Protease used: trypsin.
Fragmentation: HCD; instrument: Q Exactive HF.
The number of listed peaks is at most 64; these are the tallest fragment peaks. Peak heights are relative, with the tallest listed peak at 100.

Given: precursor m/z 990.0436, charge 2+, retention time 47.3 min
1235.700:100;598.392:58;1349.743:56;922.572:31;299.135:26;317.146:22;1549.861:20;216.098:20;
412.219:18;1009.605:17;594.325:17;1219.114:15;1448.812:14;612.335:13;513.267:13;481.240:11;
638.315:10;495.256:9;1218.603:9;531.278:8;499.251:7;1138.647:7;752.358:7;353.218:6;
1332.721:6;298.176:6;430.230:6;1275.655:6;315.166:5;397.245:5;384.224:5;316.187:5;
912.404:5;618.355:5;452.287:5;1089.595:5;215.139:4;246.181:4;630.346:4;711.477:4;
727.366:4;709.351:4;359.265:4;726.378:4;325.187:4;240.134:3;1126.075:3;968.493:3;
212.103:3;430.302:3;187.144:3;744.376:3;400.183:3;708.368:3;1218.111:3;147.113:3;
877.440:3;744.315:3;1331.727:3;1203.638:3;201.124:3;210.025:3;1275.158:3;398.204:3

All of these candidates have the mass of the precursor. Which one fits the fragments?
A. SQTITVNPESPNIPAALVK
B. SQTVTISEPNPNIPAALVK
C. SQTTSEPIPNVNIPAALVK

Answer: A
The b and y ion matches total 19 for A, 11 for B and 8 for C.

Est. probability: 0.99
Interpreted peaks: 1235.70: y(12), 598.39: y(6), 1349.74: y(13), 922.57: y(9), 299.14: b(3)-H2O, 317.15: b(3), 1549.86: y(15), 216.10: b(2), 412.22: b(4)-H2O, 1009.61: y(10), 1448.81: y(14), 612.34: b(6)-H2O, 513.27: b(5)-H2O, 638.32: PESPNI internal, 531.28: b(5), 1138.65: y(11), 353.22: IPAA internal, 1332.72: y(13)-NH3, 298.18: TIT-H2O internal, 430.23: b(4), 315.17: TVN internal, 316.19: TIT internal, 618.36: y(12)++, 452.29: PAALV internal, 215.14: TI internal, 246.18: y(2), 630.35: b(6), 711.48: y(7), 727.37: b(7)-NH3, 359.27: y(3), 726.38: b(7)-H2O, 325.19: PNI internal, 240.13: PAA internal, 212.10: NP internal, 430.30: y(4), 187.14: TI-CO internal, 147.11: y(1), 1331.73: y(13)-H2O, 201.12: TV internal